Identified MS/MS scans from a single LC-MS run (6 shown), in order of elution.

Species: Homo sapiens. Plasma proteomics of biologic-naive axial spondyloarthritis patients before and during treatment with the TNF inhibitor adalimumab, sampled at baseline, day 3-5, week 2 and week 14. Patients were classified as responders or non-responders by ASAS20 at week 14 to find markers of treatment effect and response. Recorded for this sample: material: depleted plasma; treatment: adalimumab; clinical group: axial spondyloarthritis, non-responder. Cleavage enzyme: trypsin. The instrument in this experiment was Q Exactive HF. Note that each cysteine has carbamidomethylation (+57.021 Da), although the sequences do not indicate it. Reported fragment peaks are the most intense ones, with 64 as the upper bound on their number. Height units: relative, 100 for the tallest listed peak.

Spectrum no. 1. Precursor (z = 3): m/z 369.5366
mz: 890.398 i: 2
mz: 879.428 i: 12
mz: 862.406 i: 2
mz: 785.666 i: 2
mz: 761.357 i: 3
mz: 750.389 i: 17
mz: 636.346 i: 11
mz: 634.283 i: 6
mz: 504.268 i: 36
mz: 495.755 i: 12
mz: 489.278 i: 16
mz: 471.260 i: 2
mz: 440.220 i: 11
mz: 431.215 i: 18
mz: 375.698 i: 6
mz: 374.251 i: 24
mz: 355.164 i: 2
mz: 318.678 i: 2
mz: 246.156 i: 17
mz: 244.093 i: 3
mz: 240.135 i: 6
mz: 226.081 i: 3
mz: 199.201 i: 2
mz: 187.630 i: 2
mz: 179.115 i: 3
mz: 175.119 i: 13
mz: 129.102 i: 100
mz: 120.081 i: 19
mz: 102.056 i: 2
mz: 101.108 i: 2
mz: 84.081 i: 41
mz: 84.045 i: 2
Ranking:
#1 VKENFDKAR [almost certain, 99%]
Calculated mass: 1105.5880 Da | Taxon: Homo sapiens | Order taken from the database: none
Fragment matches: 84.045 E-18 immonium; 84.081 K-17 immonium; 101.108 K immonium; 102.056 E immonium; 120.081 F immonium; 175.119 y1; 179.115 y3-17^2; 187.630 y3^2; 226.081 int EN-18; 244.093 int EN; 246.156 y2; 318.678 y5^2; 374.251 y3; 375.698 y6^2; 431.215 y7-18^2; 440.220 y7^2; 471.260 b4; 489.278 y4; 495.755 y8-17^2; 504.268 y8^2; 636.346 y5; 750.389 y6; 862.406 y7-17; 879.428 y7

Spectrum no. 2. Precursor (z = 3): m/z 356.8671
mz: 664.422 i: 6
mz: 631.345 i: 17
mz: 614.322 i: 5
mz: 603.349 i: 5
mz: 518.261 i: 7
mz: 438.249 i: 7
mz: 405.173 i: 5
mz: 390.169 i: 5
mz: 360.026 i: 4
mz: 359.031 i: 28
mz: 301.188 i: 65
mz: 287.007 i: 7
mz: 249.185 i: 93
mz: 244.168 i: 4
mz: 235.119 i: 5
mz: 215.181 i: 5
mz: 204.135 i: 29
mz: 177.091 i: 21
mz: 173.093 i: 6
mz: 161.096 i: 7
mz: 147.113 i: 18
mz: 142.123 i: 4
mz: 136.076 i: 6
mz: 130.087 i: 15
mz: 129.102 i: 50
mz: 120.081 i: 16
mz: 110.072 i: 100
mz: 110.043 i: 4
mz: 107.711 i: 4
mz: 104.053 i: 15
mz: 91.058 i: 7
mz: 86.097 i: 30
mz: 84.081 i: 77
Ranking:
#1 KM[+15.9949]EILHPGK [almost certain, 99%]
Calculated mass: 1067.5798 Da | Taxon: Homo sapiens | Order taken from the database: K1-E3
Fragment matches: 84.081 K-17 immonium; 86.097 L/I immonium; 104.053 M immonium; 110.072 H immonium; 129.102 y1-18; 130.087 y1-17; 147.113 y1; 204.135 y2; 235.119 int HP; 301.188 y3; 390.169 int M[+15.9949]EI; 405.173 b3; 438.249 y4; 518.261 b4; 614.322 b5-17; 631.345 b5; 664.422 y6

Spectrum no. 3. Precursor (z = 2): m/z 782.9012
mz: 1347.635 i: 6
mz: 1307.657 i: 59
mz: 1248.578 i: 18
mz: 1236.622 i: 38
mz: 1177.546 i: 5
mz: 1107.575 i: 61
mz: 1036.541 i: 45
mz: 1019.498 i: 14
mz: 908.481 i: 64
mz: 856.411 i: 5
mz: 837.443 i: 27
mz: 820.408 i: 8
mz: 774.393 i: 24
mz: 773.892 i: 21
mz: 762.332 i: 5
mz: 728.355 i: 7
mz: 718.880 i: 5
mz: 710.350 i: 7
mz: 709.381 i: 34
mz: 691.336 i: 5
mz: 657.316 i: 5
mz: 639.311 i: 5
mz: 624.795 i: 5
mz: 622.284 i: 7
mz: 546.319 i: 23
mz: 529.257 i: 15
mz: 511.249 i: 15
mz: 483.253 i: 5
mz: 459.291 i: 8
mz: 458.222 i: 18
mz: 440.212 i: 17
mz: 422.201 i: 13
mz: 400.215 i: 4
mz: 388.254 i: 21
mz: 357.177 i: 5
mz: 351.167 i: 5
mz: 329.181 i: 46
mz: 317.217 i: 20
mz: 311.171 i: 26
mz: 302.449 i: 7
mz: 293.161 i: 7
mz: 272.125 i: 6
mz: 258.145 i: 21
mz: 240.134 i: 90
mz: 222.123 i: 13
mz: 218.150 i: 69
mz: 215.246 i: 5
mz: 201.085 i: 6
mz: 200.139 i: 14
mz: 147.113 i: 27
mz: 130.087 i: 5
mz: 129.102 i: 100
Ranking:
#1 EKAEAQAQYSAAVAK [almost certain, 99%]
Calculated mass: 1563.7893 Da | Taxon: Homo sapiens | Order taken from the database: E1-K2
Fragment matches: 129.102 y1-18; 130.087 y1-17; 147.113 y1; 200.139 y2-18; 201.085 int AE; 218.150 y2; 240.134 b2-18; 258.145 b2; 272.125 int AEA; 311.171 b3-18; 317.217 y3; 329.181 b3; 388.254 y4; 400.215 int KAEA; 440.212 b4-18; 458.222 b4; 459.291 y5; 511.249 b5-18; 529.257 b5; 546.319 y6; 624.795 b12^2; 639.311 b6-18; 657.316 b6; 709.381 y7; 710.350 b7-18; 728.355 b7; 773.892 parent-18^2; 774.393 parent-17^2; 820.408 y8-17; 837.443 y8; 856.411 b8; 908.481 y9; 1036.541 y10; 1107.575 y11; 1177.546 b11; 1236.622 y12; 1248.578 b12; 1307.657 y13; 1347.635 b13

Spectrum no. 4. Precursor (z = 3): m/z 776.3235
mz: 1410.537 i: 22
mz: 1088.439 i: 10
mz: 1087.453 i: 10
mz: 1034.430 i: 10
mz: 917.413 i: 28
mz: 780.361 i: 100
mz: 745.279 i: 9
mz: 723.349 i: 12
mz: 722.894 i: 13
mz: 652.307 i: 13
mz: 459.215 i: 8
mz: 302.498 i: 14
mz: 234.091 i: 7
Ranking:
#1 CTDDVRPQDCYHGAGEQYR [highly likely, 90%]
Calculated mass: 2325.9491 Da | Order taken from the database: C1-D9, C10-Y11, G15-R19
Fragment matches: 234.091 a2; 459.215 y8^2; 652.307 y5; 723.349 y6; 780.361 y7; 917.413 y8; 1087.453 b9; 1410.537 b11

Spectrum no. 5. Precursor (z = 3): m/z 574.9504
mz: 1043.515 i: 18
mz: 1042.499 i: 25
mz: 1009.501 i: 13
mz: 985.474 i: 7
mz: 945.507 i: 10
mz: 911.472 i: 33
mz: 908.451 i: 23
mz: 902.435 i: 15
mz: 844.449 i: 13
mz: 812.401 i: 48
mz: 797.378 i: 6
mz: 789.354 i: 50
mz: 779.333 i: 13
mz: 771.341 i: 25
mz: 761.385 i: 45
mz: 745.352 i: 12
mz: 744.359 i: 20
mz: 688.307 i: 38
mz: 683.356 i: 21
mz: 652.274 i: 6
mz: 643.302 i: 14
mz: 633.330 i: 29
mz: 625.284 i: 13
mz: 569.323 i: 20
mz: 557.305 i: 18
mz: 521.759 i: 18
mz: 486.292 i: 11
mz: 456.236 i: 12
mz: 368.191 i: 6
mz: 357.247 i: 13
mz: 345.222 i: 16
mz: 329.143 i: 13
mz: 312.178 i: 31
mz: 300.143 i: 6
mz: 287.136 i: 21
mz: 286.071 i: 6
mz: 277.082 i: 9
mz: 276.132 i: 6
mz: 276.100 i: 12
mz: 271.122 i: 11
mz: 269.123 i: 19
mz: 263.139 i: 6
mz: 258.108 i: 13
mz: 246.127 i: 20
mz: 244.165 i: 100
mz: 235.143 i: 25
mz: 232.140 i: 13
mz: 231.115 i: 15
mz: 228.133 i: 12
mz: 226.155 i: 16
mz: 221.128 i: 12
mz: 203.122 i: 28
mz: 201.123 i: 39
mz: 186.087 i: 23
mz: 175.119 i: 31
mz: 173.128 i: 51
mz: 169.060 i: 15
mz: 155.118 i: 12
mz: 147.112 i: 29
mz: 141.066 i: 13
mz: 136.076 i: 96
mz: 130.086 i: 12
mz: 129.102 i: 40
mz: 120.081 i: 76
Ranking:
#1 ANTVQEATFQM[+15.9949]ELPK [almost certain, 99%]
Calculated mass: 1721.8294 Da | Taxon: Homo sapiens | Order taken from the database: A1-N2, V4-E6
Fragment matches: 120.081 F immonium; 129.102 y1-18; 130.086 y1-17; 147.112 y1; 169.060 b2-17; 186.087 b2; 226.155 y2-18; 244.165 y2; 269.123 b3-18; 287.136 b3; 329.143 int QEA; 357.247 y3; 368.191 b4-18; 486.292 y4; 633.330 y5; 643.302 b6; 744.359 y6-17; 761.385 y6; 797.378 b8-18; 844.449 y7-64; 908.451 y7; 945.507 y8-64; 1009.501 y8

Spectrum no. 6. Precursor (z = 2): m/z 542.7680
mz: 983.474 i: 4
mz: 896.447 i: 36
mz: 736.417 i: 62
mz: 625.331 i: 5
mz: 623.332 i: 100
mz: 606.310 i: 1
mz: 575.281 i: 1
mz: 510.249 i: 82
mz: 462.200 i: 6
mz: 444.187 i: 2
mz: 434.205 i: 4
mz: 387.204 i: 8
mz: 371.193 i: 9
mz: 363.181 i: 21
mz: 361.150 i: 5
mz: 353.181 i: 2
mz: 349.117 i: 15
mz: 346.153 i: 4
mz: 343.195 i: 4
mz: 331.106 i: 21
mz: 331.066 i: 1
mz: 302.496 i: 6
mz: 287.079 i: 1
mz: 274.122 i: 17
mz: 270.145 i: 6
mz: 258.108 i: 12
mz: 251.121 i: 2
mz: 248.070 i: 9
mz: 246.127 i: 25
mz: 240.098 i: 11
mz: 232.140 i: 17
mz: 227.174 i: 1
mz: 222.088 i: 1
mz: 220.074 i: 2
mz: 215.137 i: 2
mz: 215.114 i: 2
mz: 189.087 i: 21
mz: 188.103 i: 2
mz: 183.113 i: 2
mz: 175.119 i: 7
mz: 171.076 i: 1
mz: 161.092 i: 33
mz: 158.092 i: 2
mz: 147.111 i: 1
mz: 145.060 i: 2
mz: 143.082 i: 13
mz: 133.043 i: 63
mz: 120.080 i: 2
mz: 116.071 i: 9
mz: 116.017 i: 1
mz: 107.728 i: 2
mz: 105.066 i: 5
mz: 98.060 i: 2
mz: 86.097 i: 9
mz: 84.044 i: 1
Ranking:
#1 TSCLLFMGR [almost certain, 99%]
Calculated mass: 1083.5205 Da | Taxon: Homo sapiens | Order taken from the database: none
Fragment matches: 86.097 L/I immonium; 120.080 F immonium; 133.043 C(cam) immonium; 158.092 y1-17; 161.092 a2; 171.076 b2-18; 175.119 y1; 189.087 b2; 215.114 y2-17; 220.074 int SC-28; 227.174 int LL; 232.140 y2; 246.127 int CL-28; 248.070 int SC; 274.122 int CL; 331.106 b3-18; 346.153 y3-17; 349.117 b3; 361.150 int SCL; 363.181 y3; 387.204 int CLL; 434.205 a4; 444.187 b4-18; 462.200 b4; 510.249 y4; 575.281 b5; 606.310 y5-17; 623.332 y5; 736.417 y6; 896.447 y7; 983.474 y8